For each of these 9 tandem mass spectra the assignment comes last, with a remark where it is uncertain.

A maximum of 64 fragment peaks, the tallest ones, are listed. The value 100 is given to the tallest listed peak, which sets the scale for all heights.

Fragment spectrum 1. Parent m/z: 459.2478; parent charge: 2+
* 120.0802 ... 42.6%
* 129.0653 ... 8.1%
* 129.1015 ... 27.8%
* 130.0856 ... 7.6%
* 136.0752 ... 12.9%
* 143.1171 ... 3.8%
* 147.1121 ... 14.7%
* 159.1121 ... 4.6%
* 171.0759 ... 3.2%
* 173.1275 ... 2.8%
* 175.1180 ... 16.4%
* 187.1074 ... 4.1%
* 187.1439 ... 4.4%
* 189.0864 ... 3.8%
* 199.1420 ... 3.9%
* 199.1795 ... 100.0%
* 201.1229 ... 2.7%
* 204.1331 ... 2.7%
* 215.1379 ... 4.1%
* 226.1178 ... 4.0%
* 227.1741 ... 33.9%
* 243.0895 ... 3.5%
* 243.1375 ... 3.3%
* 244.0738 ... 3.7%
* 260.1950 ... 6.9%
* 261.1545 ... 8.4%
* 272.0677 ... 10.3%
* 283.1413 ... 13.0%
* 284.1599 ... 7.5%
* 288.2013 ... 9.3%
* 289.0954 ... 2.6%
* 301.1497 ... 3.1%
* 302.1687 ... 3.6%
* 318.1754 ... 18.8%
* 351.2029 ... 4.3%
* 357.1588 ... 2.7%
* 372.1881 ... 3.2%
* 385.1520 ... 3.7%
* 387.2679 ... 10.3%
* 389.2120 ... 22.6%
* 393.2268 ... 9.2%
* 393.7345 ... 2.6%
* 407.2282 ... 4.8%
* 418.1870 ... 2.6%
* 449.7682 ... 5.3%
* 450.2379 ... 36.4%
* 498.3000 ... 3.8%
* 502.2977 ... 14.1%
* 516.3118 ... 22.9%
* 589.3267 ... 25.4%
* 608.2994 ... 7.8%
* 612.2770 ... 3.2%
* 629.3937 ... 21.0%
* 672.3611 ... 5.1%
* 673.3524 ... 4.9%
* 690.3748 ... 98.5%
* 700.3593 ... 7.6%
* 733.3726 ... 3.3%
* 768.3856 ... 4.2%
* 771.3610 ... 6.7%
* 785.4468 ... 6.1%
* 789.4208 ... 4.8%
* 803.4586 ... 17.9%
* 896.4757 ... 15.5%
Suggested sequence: QC(cam)IEVLR
Confidence in the match: 98%
Chemical formula: C38H68N12O12S; Matched intensity: 18%; Backbone bonds with an ion: 6 of 6; Protein's organism: Caenorhabditis elegans; Measured neutral mass: 916.481 Da
Identified fragments: p-H2O++ 450.24; y4 516.31; y5 629.39; y1 175.12; b2-NH3 272.07; y3 387.27; y2 288.20; y6 789.42; y4-H2O 498.30; b3-NH3 385.15; b5-H2O 612.28; b2 289.10

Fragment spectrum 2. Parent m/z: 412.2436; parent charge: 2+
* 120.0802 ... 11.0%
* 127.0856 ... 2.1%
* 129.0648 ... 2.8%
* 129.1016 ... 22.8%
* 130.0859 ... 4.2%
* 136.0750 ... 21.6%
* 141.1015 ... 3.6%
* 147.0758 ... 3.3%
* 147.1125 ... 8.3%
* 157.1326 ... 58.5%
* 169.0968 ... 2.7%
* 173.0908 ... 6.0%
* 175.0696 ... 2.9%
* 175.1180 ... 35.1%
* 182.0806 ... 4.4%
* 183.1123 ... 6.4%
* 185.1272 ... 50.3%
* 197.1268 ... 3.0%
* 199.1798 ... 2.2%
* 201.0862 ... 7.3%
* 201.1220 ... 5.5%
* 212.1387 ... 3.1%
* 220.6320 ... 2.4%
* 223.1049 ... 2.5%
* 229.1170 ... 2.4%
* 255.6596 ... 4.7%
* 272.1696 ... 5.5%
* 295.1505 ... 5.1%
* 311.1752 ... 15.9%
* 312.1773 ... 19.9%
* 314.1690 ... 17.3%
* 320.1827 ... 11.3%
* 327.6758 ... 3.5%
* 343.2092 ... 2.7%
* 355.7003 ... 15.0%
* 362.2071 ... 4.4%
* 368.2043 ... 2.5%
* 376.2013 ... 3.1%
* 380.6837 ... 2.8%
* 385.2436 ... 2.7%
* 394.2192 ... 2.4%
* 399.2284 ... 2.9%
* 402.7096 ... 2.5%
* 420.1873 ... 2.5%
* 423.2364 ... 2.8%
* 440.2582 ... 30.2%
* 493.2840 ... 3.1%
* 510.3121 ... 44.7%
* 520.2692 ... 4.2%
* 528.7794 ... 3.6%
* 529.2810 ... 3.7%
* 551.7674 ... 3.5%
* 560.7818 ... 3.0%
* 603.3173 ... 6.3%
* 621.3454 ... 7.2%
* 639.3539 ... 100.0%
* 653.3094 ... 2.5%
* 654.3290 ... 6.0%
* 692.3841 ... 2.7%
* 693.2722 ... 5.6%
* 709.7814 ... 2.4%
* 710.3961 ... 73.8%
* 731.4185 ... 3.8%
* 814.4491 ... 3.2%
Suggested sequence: LAEVVHR
Confidence in the match: 80%
Measured neutral mass: 822.473 Da
Identified fragments: y5 639.35; y6 710.40; a2 157.13; b2 185.13; y4 510.31; y1 175.12; y2 312.18; b3 314.17; y5-H2O++ 311.18; y6++ 355.70; y5++ 320.18; internal AE 201.09; y5-H2O 621.35; internal AE-CO 173.09; internal EV-CO 201.12; y2-NH3 295.15; y4++ 255.66; y4-NH3 493.28; y6-H2O 692.38; internal EV 229.12; y3-NH3 394.22

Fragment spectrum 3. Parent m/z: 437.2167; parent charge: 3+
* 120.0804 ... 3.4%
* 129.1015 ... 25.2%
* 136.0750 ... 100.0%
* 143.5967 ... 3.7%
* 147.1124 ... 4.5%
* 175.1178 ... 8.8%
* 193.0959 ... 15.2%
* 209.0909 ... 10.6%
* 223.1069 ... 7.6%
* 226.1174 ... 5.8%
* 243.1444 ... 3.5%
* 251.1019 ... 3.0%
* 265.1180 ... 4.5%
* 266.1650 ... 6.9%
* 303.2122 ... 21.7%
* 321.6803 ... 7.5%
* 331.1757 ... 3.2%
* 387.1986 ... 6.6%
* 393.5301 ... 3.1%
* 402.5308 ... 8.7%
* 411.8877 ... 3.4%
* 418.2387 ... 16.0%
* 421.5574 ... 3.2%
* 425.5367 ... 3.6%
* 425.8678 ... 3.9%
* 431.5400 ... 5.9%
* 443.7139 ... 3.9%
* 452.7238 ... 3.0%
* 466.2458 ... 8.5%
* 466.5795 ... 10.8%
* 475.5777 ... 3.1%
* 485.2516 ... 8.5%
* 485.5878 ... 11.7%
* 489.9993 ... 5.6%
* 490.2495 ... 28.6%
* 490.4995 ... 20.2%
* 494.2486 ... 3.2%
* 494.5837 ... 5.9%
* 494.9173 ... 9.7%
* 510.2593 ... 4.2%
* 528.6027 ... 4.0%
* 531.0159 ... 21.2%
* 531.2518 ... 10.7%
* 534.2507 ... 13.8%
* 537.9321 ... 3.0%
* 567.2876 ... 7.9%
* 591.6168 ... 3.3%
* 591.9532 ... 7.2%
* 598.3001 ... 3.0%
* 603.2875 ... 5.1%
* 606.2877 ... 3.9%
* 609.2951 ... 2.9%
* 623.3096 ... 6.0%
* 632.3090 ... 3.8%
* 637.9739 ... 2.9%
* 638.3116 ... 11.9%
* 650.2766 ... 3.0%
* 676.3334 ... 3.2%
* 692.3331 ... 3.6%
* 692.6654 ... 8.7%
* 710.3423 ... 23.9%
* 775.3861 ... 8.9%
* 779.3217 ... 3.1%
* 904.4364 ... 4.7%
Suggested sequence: no reliable match
Measured neutral mass: 1308.628 Da

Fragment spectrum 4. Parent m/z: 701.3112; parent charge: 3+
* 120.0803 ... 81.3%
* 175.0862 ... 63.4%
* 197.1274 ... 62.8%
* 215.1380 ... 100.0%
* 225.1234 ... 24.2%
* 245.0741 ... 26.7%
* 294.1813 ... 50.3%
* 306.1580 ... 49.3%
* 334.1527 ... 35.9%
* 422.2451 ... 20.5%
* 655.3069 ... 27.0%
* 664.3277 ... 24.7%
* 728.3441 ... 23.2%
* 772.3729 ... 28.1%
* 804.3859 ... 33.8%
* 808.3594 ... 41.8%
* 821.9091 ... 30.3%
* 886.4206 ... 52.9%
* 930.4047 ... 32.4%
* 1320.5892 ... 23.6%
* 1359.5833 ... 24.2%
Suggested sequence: ELDEC(cam)EQSGHLSEFFFK
Confidence in the match: 90%
Chemical formula: C93H132N22O32S; Matched intensity: 51%; Backbone bonds with an ion: 5 of 16; Protein's organism: Caenorhabditis elegans; Measured neutral mass: 2100.912 Da
Identified fragments: a2 215.14; immonium F 120.08; y2 294.18; y13++ 808.36; y6 804.39; y15++ 930.40; y11-NH3++ 655.31; internal DE 245.07; b2-H2O 225.12; y12++ 728.34

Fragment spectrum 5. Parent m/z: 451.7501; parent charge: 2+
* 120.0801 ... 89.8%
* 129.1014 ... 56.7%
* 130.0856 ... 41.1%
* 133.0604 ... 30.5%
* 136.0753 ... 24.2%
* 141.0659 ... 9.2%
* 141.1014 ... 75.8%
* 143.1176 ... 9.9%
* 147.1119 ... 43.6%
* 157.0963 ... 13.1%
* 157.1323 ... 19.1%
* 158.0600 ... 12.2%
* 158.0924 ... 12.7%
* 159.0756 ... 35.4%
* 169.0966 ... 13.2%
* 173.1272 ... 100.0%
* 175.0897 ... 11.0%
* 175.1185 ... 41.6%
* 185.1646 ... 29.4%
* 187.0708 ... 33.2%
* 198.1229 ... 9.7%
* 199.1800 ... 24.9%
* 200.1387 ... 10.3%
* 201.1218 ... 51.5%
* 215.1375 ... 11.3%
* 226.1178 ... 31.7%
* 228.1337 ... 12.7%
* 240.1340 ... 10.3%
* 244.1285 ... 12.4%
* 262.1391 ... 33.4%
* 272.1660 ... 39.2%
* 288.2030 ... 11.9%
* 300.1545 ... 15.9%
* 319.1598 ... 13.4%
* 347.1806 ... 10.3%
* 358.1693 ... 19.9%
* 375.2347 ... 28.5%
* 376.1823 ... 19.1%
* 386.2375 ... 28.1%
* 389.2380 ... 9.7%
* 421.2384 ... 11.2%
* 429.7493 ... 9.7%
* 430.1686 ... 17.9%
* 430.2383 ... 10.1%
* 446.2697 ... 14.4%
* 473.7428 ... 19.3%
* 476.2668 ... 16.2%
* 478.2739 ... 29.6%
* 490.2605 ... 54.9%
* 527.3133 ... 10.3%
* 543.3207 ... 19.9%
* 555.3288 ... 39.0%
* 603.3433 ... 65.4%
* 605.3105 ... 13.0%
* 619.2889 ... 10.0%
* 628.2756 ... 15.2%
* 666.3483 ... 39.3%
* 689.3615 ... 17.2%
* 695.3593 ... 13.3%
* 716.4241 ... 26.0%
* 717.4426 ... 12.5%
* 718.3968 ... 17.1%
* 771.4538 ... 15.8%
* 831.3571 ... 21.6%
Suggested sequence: DALIDSLR
Confidence in the match: 95%
Chemical formula: C38H67N11O14; Matched intensity: 20%; Backbone bonds with an ion: 6 of 7; Protein's organism: Caenorhabditis elegans; Measured neutral mass: 901.486 Da
Identified fragments: y5 603.34; y4 490.26; y1 175.12; a2 159.08; b2 187.07; y3 375.23; y6 716.42; b3 300.15; y1-NH3 158.09; y2 288.20

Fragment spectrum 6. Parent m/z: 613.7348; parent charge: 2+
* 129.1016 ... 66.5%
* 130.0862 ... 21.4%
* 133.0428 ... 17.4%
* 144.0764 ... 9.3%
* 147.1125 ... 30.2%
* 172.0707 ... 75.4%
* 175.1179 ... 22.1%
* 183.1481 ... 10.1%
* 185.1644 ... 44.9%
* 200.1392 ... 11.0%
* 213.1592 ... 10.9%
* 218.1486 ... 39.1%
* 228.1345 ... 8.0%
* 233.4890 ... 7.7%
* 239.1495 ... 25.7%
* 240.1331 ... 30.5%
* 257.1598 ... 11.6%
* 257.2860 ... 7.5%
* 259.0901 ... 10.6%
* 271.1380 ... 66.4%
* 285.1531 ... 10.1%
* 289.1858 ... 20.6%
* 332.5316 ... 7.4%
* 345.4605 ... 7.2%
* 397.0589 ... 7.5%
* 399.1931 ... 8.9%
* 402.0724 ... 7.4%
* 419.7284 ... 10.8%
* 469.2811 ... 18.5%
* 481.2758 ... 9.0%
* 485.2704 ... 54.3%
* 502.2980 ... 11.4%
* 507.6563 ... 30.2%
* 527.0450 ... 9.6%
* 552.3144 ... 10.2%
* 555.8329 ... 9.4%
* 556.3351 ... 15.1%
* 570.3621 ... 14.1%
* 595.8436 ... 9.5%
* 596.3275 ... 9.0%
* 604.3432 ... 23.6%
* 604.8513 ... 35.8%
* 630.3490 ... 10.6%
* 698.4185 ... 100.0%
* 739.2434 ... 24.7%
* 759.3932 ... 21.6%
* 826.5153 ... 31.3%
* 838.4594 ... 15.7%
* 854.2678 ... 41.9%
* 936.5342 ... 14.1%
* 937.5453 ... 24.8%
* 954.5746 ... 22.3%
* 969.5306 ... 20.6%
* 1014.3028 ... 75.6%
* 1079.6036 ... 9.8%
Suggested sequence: VLC(cam)DC(cam)DC(cam)ER
Confidence in the match: 70%
Measured neutral mass: 1225.455 Da
Identified fragments: y7 1014.30; a2 185.16; y6 854.27; y7++ 507.66; y5 739.24; y1 175.12; immonium C(cam) 133.04; b2 213.16

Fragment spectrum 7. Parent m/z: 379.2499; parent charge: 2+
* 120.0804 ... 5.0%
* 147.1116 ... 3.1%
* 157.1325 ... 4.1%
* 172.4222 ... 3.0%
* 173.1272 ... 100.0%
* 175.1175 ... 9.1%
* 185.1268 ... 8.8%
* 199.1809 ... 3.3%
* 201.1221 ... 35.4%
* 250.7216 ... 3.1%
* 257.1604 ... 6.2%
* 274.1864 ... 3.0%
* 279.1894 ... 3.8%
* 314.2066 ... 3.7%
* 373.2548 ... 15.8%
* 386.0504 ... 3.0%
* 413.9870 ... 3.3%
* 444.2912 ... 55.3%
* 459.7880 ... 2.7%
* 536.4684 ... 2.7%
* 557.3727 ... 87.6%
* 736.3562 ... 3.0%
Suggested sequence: SLLAVVR
Confidence in the match: 80%
Measured neutral mass: 756.485 Da
Identified fragments: a2 173.13; y5 557.37; y4 444.29; b2 201.12; y3 373.25; y1 175.12; internal LA 185.13; y2-NH3 257.16; internal LA-CO 157.13; y5++ 279.19; b3 314.21; y2 274.19

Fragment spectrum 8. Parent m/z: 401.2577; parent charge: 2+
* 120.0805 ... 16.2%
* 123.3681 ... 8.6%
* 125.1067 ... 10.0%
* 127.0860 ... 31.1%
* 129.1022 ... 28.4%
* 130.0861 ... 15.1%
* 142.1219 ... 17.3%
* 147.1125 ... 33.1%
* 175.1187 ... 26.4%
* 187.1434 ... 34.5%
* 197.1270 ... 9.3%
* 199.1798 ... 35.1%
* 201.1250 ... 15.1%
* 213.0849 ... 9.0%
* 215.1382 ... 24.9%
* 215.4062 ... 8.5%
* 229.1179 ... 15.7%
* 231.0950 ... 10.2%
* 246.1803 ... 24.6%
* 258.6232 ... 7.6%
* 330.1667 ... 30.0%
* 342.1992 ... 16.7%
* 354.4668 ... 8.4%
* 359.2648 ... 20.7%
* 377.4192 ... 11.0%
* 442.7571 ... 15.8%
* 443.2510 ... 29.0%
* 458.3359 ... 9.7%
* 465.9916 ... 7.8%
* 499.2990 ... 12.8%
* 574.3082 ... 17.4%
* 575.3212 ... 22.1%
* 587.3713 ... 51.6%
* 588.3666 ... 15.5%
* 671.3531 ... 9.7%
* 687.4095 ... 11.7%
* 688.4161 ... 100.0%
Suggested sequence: LTEVLVK
Confidence in the match: 98%
Chemical formula: C37H68N8O11; Matched intensity: 62%; Backbone bonds with an ion: 6 of 6; Protein's organism: Caenorhabditis elegans; Measured neutral mass: 800.501 Da
Identified fragments: y6 688.42; y5 587.37; a2 187.14; y1 147.11; internal TEV 330.17; b4 443.25; y1-H2O 129.10; b2 215.14; y2 246.18; y3 359.26; internal EVL 342.20; internal EV 229.12; y1-NH3 130.09; internal EV-CO 201.13; internal TE 231.10; y4 458.34; b2-H2O 197.13; internal TE-H2O 213.08

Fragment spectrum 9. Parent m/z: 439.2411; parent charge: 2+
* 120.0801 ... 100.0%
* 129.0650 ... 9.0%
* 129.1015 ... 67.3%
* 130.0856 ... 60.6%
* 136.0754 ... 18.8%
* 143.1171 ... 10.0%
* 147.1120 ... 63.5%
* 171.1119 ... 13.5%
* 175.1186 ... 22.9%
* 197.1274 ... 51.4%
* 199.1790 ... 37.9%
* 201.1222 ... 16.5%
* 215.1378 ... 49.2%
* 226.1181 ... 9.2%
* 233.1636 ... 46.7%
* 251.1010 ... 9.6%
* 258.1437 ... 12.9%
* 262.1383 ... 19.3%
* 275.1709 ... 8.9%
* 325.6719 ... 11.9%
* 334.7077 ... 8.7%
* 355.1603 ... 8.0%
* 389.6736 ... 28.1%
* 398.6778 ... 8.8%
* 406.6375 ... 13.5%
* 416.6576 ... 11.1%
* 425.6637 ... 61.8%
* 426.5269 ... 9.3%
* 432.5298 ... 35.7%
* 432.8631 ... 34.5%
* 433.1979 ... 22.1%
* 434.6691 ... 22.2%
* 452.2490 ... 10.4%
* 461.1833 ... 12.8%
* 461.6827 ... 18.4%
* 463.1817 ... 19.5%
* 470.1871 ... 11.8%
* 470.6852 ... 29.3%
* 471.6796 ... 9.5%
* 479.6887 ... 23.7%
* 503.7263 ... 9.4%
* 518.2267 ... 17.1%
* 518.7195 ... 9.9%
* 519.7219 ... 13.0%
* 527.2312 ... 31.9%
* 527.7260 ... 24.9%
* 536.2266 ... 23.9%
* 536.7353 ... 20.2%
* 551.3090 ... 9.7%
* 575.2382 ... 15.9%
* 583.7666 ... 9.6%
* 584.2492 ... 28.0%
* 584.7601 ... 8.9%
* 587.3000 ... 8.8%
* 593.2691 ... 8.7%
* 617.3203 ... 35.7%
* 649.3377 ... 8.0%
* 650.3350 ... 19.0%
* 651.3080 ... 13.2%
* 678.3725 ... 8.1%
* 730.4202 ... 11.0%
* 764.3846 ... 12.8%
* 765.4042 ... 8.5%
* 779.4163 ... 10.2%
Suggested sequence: unidentified
Measured neutral mass: 876.468 Da

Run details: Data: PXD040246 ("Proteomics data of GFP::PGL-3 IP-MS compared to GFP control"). The sample comes from Caenorhabditis elegans. Sample conditions: material: embryos; treatment: heat stress (26 °C); extract: GFP-Trap immunoprecipitation. Protease for the digest: trypsin. The instrument was Orbitrap Exploris 480, and the fragmentation method was HCD.